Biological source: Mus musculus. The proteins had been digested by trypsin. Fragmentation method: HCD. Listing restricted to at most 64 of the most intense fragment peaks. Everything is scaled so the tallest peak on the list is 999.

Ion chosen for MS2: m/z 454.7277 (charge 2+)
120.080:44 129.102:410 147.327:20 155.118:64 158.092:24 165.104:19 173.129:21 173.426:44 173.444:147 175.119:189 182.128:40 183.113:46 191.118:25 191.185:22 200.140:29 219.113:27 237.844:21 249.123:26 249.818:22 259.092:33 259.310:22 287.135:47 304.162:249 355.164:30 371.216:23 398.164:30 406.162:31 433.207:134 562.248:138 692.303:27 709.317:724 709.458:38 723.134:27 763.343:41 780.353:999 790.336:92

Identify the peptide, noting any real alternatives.
KAFEEER - 0.99

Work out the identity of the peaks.
y1 175.119, y2 304.162, y3 433.207, y4 562.248, y5 709.317, y5^2+ 355.164, y6 780.353, b2 200.140, y1-NH3 158.092, y2-NH3 287.135, b2-H2O 182.128, b2-NH3 183.113, internal-AF-CO 191.118, internal-AF 219.113, internal-EE 259.092, internal-FEE 406.162, imm(F) 120.080

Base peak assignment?
m/z: 780.353 | Ion: y6 | Description: the last 6 residues (AFEEER), charge 1+

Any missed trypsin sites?
n = 1; after K1.